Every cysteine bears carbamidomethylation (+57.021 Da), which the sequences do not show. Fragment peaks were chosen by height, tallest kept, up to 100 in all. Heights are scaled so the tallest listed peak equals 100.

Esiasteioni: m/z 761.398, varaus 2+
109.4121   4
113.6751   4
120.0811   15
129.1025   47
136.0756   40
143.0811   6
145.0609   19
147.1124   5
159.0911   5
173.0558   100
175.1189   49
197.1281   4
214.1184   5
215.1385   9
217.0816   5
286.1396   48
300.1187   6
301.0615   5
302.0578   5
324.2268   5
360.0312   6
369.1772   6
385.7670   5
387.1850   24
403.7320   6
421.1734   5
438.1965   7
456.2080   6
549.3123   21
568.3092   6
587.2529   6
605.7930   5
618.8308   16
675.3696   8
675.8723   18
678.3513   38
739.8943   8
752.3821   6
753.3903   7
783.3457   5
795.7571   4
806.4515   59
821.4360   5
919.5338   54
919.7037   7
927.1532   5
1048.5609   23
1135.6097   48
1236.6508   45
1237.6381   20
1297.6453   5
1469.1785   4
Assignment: (+43.01)-ELTSELKENFIR (almost certain, 99%)
Calculated mass: 1520.7835 Da
Intensity explained: 70%
From protein: Neutrophil gelatinase-associated lipocalin (LCN2, P80188)
Order taken from the database: N9-I11
Assigned peaks: 175.1189 y_1, 549.3123 y_4, 678.3513 y_5, 806.4515 y_6, 403.7320 y_6++, 919.5338 y_7, 1048.5609 y_8, 1135.6097 y_9, 568.3092 y_9++, 1236.6508 y_10, 618.8308 y_10++, 675.3696 y_11++, 173.0558 b_1, 286.1396 b_2, 387.1850 b_3, 369.1772 b_3-H2O, 456.2080 b_4-H2O, 145.0609 a_1, 752.3821 precursor-H2O++, 197.1281 internal LT-H2O, 215.1385 internal LT, 217.0816 internal SE, 120.0811 immonium F

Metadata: Biological source: Homo sapiens. Conditions of this sample: material: lung tissue; clinical group: lung squamous cell carcinoma tumor; method: label-free LC-MS/MS, Q Exactive, basic reversed-phase fractionation; fraction: bRPLC fraction 02. Protein digestion was performed with trypsin. The method of fragmentation was HCD.